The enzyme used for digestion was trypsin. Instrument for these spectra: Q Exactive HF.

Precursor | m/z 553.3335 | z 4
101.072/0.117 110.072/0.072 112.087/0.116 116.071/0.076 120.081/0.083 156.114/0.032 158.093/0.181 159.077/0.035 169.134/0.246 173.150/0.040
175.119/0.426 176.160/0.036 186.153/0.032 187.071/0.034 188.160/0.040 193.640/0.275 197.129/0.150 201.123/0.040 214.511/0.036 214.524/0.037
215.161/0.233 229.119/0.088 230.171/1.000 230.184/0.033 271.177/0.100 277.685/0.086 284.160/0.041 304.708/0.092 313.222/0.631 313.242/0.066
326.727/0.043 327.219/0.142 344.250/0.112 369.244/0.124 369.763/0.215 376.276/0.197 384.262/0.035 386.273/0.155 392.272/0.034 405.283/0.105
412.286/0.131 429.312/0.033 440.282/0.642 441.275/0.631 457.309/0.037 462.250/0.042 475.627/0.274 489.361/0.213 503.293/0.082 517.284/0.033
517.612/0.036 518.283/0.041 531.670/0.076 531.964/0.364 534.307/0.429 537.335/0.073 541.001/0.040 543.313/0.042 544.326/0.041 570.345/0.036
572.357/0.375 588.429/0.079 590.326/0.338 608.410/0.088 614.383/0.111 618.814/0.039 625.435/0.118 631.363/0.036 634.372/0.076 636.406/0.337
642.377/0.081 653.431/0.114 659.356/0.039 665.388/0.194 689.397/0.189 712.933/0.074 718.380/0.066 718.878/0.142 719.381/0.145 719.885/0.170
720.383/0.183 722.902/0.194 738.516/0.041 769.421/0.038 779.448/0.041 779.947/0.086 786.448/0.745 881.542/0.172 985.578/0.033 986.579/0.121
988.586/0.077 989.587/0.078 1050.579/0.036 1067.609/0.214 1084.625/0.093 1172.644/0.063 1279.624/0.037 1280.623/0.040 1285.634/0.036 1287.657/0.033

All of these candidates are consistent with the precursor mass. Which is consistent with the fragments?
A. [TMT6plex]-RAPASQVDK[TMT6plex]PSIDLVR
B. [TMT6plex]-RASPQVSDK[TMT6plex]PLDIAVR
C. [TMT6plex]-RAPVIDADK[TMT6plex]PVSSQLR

[TMT6plex]-RAPVIDADK[TMT6plex]PVSSQLR, listed as C. Series b and y, matched ions: 6 for A, 4 for B and 22 for C.

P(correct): 0.99
Peak labels: 101.072 is imm(Q), 112.087 is imm(R-NH3), 158.093 is y1-NH3, 159.077 is DA-CO internal, 169.134 is PV-CO internal, 175.119 is y1, 187.071 is DA internal, 193.640 is b1^2, 197.129 is PV internal, 201.123 is ID-CO internal, 229.119 is ID internal, 230.171 is whole tag, 271.177 is y2-NH3, 277.685 is b3^2, 284.160 is PVS internal, 327.219 is b4^2, 386.273 is b1, 429.312 is a2, 440.282 is b2-NH3, 441.275 is b6^2, 457.309 is b2, 475.627 is b9^3, 503.293 is y4, 534.307 is b8^2, 537.335 is b3-NH3, 541.001 is b11^3, 544.326 is ADK[TMT6plex] internal, 570.345 is DK[TMT6plex]P internal, 572.357 is y8^2, 590.326 is y5, 625.435 is a4, 636.406 is b4-NH3, 653.431 is b4, 659.356 is DADK[TMT6plex] internal, 665.388 is y10^2, 689.397 is y6, 712.933 is b9^2, 722.902 is y11^2, 769.421 is y7-NH3, 779.448 is y12^2, 786.448 is y7, 881.542 is b6, 1050.579 is b8-NH3, 1067.609 is b8